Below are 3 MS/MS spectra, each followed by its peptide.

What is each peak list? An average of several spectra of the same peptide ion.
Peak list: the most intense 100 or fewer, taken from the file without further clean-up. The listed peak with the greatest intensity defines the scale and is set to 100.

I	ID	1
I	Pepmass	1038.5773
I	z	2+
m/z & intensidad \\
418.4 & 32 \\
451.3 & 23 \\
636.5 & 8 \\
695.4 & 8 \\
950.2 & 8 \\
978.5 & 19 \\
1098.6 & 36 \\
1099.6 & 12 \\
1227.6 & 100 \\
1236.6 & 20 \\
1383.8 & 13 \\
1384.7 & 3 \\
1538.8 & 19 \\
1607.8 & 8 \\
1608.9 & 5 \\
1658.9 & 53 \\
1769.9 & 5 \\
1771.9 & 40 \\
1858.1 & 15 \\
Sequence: (itraq8)-IYIEQFEPDVSK(itraq8)
ID confidence: 90%
Assigned peaks: 1227.6 b7, 1658.9 y11, 1098.6 b6, 418.4 b1, 451.3 y1, 1236.6 y8-NH3, 1538.8 b10, 978.5 y6, 1099.6 b6 isotope, 1607.8 b11-H2O

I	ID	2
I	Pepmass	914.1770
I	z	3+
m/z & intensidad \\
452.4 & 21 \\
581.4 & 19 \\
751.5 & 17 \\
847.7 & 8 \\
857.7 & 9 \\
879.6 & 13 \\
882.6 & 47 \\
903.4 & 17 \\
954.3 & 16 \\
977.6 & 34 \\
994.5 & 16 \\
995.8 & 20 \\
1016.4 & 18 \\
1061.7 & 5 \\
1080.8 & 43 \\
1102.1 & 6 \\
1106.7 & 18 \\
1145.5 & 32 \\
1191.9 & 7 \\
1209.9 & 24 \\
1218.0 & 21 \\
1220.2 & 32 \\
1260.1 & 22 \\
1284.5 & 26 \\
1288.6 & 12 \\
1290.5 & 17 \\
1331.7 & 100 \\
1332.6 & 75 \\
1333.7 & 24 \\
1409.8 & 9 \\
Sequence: (itraq8)-FEGILLK(itraq8)PSMVTPGAEATDR
ID confidence: 90%
Assigned peaks: 1331.7 y13, 1332.6 y13 isotope, 882.6 y14^2, 1080.8 y18^2, 977.6 b6, 1145.5 y19^2, 452.4 b1, 995.8 y16^2, 581.4 b2, 1016.4 y10, 751.5 b4, 954.3 b12-H2O^2, 1409.8 b7

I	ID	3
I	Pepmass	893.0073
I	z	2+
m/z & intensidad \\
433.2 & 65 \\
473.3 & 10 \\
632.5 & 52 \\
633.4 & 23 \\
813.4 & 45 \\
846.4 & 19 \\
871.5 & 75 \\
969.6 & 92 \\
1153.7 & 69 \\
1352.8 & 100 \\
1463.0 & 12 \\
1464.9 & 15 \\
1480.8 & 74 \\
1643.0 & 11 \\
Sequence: (itraq8)-QAQALVGGPWVQAR
ID confidence: 90%
Assigned peaks: 1352.8 y13, 969.6 y9, 1153.7 y11, 433.2 b1, 632.5 b3, 813.4 y7, 633.4 b3 isotope, 473.3 y4

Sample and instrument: Sample source (organism): Arabidopsis thaliana. The method of fragmentation was CID. Fragment masses are of low resolution, good to about 0.5 m/z.